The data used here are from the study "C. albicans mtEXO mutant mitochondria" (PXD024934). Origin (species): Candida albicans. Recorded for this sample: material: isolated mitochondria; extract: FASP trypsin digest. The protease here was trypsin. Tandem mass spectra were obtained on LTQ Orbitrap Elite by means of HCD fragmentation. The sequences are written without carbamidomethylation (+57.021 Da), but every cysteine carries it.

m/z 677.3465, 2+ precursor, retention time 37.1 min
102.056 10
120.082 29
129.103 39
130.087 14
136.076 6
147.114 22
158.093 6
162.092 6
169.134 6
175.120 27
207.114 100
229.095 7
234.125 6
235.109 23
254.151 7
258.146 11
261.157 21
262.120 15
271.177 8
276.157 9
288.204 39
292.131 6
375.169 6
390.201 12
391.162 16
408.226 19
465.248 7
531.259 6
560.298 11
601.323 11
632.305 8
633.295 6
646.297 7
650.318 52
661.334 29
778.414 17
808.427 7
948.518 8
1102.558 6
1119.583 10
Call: SFGNGIKPYNEK - 99%
Elemental formula: C61H92N16O19
Matched intensity: 64%
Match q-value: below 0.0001
Protein's organism: Candida albicans
Measured neutral mass: 1352.678 Da
Order taken from the database: S1-F2, G5-I6, P8-Y9
Peak assignments: 147.11: y1 +K | 276.16: y2 +E | 390.20: y3 +N | 650.32: y5 +PY | 778.41: y6 +K | 948.52: y8 +GI | 1119.58: y10 +GN | 560.30: y10(2+) | 235.11: b2 +SF | 292.13: b3 +G | 129.10: y1-H2O | 130.09: y1-NH3 | 258.15: y2-H2O | 632.31: y5-H2O | 633.30: y5-NH3 | 1102.56: y10-NH3 | 531.26: b10-NH3(2+) | 207.11: a2 | 229.10: internal GNG | 375.17: internal PYN | 102.06: immonium E | 120.08: immonium F | 136.08: immonium Y